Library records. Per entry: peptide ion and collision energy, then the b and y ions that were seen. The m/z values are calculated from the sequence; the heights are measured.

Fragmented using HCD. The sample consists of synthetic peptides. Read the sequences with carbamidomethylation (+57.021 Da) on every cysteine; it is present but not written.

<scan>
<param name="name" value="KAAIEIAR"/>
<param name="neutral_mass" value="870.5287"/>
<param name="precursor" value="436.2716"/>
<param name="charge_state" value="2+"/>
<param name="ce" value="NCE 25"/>
<mz>175.119 200.139 246.156 271.176 359.240 384.261 488.283 513.303 601.367 626.387 672.404 697.424 743.441</mz>
<intensity>10 12 2 6 9 5 28 2 23 1 85 2 100</intensity>
<annotation>"y1" "b2" "y2" "b3" "y3" "b4" "y4" "b5" "y5" "b6" "y6" "b7" "y7"</annotation>
</scan>

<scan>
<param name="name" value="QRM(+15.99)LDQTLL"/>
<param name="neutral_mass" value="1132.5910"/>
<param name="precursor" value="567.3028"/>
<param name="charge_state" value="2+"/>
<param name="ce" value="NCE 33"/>
<mz>132.102 245.186 285.167 330.660 394.690 432.202 445.213 545.286 660.313 788.372 889.420 1002.504</mz>
<intensity>18 42 8 10 18 6 34 17 80 48 100 15</intensity>
<annotation>"y1" "y2" "b2" "b5++" "b6++" "b3" "b7++" "b4" "b5" "b6" "b7" "b8"</annotation>
</scan>

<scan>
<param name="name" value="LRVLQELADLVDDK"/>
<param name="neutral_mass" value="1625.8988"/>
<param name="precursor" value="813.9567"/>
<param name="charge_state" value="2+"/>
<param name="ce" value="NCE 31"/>
<mz>147.113 262.140 270.192 369.261 377.167 426.769 462.287 476.235 482.345 519.801 576.343 589.319 610.404 704.346 739.446 757.415 775.383 852.530 888.467 923.567 1017.510 1038.594 1145.568 1151.678 1250.747 1258.652 1357.721 1365.774 1480.801</mz>
<intensity>35 93 6 2 69 7 4 26 7 18 4 40 10 12 23 2 10 16 8 17 5 100 3 39 35 3 3 47 19</intensity>
<annotation>"y1" "y2" "b2" "b3" "y3" "b7++" "b8++" "y4" "b4" "b9++" "b10++" "y5" "b5" "y6" "b6" "y13++" "y7" "b7" "y8" "b8" "y9" "b9" "y10" "b10" "b11" "y11" "y12" "b12" "b13"</annotation>
</scan>